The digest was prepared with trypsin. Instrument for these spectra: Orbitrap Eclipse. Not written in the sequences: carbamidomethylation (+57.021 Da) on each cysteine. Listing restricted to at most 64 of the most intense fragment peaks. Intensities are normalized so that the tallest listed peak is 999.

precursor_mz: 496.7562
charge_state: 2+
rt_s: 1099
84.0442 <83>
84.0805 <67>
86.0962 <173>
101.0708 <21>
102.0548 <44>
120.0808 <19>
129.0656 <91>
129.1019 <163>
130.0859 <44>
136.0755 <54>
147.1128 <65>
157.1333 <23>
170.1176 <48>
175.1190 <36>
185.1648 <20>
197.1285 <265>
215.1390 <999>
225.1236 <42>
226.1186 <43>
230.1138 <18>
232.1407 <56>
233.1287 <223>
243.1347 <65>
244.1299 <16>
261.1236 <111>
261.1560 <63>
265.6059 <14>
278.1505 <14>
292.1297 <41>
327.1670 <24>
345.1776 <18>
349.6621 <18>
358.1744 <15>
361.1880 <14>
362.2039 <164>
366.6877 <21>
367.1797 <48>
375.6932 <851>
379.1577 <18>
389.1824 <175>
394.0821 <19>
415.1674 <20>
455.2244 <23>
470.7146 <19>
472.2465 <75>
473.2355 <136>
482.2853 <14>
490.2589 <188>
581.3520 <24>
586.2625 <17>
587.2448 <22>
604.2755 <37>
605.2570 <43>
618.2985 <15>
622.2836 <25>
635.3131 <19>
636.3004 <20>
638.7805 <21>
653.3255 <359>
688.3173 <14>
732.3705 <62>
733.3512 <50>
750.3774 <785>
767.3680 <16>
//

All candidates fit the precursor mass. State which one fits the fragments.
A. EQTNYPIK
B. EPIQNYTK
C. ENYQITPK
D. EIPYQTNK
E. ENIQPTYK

The answer is D, EIPYQTNK.

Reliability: 99%
Ions assigned: 84.0442 imm E-H2O, 84.0805 imm K-NH3, 86.0962 imm L/I, 101.0708 imm Q, 102.0548 a1, 129.1019 y1-H2O, 130.0859 y1-NH3, 136.0755 imm Y, 147.1128 y1, 215.1390 a2, 225.1236 b2-H2O, 230.1138 internal QT, 233.1287 internal PY-CO, 243.1347 b2, 244.1299 y2-NH3, 261.1236 internal PY, 261.1560 y2, 292.1297 internal YQ, 327.1670 y5++, 345.1776 y3-NH3, 362.2039 y3, 366.6877 y6-H2O++, 367.1797 y6-NH3++, 375.6932 y6++, 389.1824 internal PYQ, 473.2355 y4-NH3, 490.2589 y4, 604.2755 internal PYQTN, 635.3131 y5-H2O, 636.3004 y5-NH3, 653.3255 y5, 733.3512 y6-NH3, 750.3774 y6